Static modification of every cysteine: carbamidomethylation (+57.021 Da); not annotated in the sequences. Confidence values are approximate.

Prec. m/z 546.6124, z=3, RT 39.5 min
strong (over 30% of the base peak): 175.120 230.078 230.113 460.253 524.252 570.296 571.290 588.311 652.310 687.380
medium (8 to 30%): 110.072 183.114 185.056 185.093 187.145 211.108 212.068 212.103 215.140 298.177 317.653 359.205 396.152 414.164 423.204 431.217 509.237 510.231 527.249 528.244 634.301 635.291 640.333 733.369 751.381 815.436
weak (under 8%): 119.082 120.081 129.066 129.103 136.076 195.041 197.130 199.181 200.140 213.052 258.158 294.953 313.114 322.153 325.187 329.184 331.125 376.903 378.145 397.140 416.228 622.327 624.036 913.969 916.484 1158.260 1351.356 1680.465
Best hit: DNTTLLTQVQTTM[Oxidation]R 99%
Chemical formula: C66H116N20O26S
Theoretical neutral mass: 1636.8090 Da
Precursor error: +3.9 ppm
Bonds covered: 8 of 13
Taxon: Homo sapiens
Neutral mass: 1636.815 Da
Order taken from the database: D1-N2, T4-Q8
Annotation:
175.12 y1+
322.15 y2+
423.20 y3+
212.10 y3++
524.25 y4+
652.31 y5+
751.38 y6+
230.08 b2+
331.13 b3+
258.16 y2-CH4SO+
359.21 y3-CH4SO+
460.25 y4-CH4SO+
588.31 y5-CH4SO+
634.30 y5-H2O+
635.29 y5-NH3+
317.65 y5-H2O++
687.38 y6-CH4SO+
733.37 y6-H2O+
815.44 y7-CH4SO+
431.22 y7-H2O++
916.48 y8-CH4SO+
212.07 b2-H2O+
213.05 b2-NH3+
313.11 b3-H2O+
414.16 b4-H2O+
527.25 b5-H2O+
640.33 b6-H2O+
329.18 internal-TQV

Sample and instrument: Sample species: Homo sapiens. Protease: trypsin. Fragmented by HCD.